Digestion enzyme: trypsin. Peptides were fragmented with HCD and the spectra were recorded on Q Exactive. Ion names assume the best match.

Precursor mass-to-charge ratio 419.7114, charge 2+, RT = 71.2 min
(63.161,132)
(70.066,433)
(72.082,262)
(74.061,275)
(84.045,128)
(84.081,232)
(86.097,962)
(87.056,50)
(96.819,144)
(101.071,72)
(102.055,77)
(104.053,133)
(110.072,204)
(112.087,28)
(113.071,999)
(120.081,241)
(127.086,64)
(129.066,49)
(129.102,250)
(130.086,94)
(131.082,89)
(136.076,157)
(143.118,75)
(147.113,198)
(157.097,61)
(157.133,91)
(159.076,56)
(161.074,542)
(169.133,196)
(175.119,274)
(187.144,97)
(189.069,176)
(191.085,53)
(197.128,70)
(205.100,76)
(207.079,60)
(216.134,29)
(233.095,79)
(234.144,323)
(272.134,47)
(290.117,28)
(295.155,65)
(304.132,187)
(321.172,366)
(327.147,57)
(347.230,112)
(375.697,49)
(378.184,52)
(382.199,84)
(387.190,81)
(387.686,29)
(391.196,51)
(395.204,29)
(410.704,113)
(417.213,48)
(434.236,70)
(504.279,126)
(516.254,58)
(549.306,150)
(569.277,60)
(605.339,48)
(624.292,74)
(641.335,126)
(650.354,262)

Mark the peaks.
74.061,imm. T
84.081,imm. K-NH3
86.097,imm. L/I
104.053,imm. M
129.102,y1-H2O
130.086,y1-NH3
147.113,y1
161.074,a2
189.069,b2
216.134,y2-H2O
234.144,y2
290.117,b3
304.132,internal-TMA
347.230,y3
382.199,y7-H2O++
391.196,y7++
410.704,p-H2O++
549.306,y5
650.354,y6

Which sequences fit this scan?
  GMTMAISK 0.99

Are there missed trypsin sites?
Missed sites: 0.

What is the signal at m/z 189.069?
Peak at m/z 189.069, assigned b2: the first 2 residues (GM), charge 1+.

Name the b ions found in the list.
b2 and b3.